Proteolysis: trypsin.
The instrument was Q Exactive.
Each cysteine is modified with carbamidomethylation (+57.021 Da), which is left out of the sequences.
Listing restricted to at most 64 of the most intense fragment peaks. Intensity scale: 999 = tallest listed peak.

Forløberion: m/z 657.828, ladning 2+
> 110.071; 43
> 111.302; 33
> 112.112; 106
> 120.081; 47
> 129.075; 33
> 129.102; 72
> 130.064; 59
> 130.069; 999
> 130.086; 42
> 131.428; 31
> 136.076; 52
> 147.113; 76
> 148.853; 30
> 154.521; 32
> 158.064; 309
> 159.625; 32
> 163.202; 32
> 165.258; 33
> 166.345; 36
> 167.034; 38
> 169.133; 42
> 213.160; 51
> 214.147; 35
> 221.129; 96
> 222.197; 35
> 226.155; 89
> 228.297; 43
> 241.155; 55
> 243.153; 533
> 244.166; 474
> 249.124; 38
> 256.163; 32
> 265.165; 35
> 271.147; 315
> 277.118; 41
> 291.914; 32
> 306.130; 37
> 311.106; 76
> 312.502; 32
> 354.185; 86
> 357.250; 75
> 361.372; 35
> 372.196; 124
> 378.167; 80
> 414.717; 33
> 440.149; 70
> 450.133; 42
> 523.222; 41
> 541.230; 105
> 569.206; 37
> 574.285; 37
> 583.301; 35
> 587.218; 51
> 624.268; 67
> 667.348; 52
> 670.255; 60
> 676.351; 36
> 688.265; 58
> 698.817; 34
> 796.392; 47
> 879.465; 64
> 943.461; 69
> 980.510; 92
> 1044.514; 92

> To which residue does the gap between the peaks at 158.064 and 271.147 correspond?
Subtraction gives 113.083, which matches the residue mass of leucine or isoleucine (L/I) (113.084).

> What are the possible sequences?
- [Delta:H(2)C(2)]-MLTFEYM[Oxidation]IPK - strong

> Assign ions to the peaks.
147.113  y1
244.166  y2
357.250  y3
667.348  y5
796.392  y6
943.461  y7
1044.514  y8
158.064  b1
271.147  b2
372.196  b3
129.102  y1-H2O
130.086  y1-NH3
226.155  y2-H2O
879.465  y7-CH4SO
980.510  y8-CH4SO
354.185  b3-H2O
130.069  a1
243.153  a2
221.129  int(TF-CO)
249.124  int(TF)
277.118  int(FE)
311.106  int(YM[Oxidation])
378.167  int(TFE)
440.149  int(EYM[Oxidation])
541.230  int(TFEY)
587.218  int(FEYM[Oxidation])
120.081  Imm-F
136.076  Imm-Y